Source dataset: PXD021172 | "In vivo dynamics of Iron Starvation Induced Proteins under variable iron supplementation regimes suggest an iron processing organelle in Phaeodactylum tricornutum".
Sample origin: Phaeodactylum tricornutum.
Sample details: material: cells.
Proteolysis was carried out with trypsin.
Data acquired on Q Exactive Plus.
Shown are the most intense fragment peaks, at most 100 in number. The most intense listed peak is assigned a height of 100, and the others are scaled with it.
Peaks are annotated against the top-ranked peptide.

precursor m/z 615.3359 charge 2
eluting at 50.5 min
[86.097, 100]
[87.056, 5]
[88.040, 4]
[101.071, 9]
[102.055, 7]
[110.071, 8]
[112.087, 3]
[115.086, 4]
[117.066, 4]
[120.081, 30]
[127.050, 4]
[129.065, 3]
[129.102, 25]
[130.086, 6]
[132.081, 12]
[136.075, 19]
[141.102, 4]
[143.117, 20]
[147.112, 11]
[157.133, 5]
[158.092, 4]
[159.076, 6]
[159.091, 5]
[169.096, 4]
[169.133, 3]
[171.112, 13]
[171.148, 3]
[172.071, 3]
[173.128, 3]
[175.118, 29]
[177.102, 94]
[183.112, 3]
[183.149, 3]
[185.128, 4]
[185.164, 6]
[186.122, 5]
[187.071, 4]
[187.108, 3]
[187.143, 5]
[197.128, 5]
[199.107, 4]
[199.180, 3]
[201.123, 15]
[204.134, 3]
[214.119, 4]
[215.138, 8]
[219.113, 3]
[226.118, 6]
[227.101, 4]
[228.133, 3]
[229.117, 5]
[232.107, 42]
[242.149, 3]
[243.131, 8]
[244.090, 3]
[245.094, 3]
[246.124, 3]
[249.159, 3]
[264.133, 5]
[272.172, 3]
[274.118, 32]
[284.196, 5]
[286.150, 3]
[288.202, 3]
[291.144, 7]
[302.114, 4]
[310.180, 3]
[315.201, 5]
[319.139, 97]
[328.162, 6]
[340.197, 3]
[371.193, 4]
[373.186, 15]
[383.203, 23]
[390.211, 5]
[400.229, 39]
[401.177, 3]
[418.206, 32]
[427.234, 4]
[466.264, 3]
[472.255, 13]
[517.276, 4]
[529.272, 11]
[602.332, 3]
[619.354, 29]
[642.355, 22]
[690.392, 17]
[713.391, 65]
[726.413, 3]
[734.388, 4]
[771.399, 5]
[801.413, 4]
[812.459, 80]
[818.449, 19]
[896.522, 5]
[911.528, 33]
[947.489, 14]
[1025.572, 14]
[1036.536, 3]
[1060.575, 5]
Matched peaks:
Imm-L/I: 86.097
Imm-N: 87.056
Imm-Q: 101.071
Imm-E: 102.055
Imm-R-NH3: 112.087
Imm-F: 120.081
int(VA-CO): 143.117
int(AL-CO): 157.133
y1-NH3: 158.092
int(VA): 171.112
y1: 175.118
a1: 177.102
int(AL): 185.128
int(NV-CO): 186.122
int(EP-CO): 199.107
int(NV): 214.119
int(LE-CO): 215.138
int(PQ): 226.118
int(EP): 227.101
int(LE): 243.131
int(VAL): 284.196
y2-NH3: 286.150
a2: 291.144
b2-NH3: 302.114
b2: 319.139
y3-NH3: 383.203
a3: 390.211
y3: 400.229
b3-NH3: 401.177
b3: 418.206
b4: 517.276
y4: 529.272
y5: 642.355
y6: 713.391
y7: 812.459
y8: 911.528
y9: 1025.572
Putative peptide: [Carbamidomethyl]-FNVVALEPQR
Confidence: high, 85%
Other candidates: something else [very low, 15%]
PTMs: carbamidomethylation on the N-terminus | Formula: C55H88N16O16 | Precursor mass error: +0.7 ppm | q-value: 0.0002 | Precursor neutral mass: 1228.657 Da | Order not shown by the fragments: P8-Q9